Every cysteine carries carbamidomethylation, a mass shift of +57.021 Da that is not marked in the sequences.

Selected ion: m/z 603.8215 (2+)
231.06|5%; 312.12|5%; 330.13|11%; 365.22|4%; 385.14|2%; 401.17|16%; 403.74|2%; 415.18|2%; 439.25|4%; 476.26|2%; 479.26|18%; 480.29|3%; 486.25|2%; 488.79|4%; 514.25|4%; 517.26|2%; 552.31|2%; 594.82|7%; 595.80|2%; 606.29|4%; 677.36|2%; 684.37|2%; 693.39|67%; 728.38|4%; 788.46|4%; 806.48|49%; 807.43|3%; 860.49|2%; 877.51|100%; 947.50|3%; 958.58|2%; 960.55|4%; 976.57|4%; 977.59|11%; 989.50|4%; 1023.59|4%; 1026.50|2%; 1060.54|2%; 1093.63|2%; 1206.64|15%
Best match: DDVALK(hib)NFAK
Confidence: fairly confident, 90%
Formula: C54H87N13O18; Theoretical neutral mass: 1205.6292 Da; Error: -0.6 ppm; Intensity explained: 85%; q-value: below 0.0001; Protein match: Ferritin heavy chain (Fth1, P09528); Protein positions: 45-54; Observed mass: 1205.628 Da
Peak identities: 231.06: b2, 312.12: b3-H2O, 330.13: b3, 365.22: y3, 401.17: b4, 403.74: y6++, 439.25: y7++, 479.26: y4, 486.25: b8-H2O++, 488.79: y8++, 514.25: b5, 594.82: prec-H2O++, 693.39: y5, 728.38: b6, 806.48: y6, 860.49: y7-NH3, 877.51: y7, 976.57: y8, 989.50: b8, 1060.54: b9, 1206.64: prec

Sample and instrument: Biological source: Mus musculus. Sample conditions: material: kidney. Peptides were produced with trypsin as the protease. Which instrument? timsTOF Pro. Fragments with a clear isotope pattern were recalculated as singly charged ions.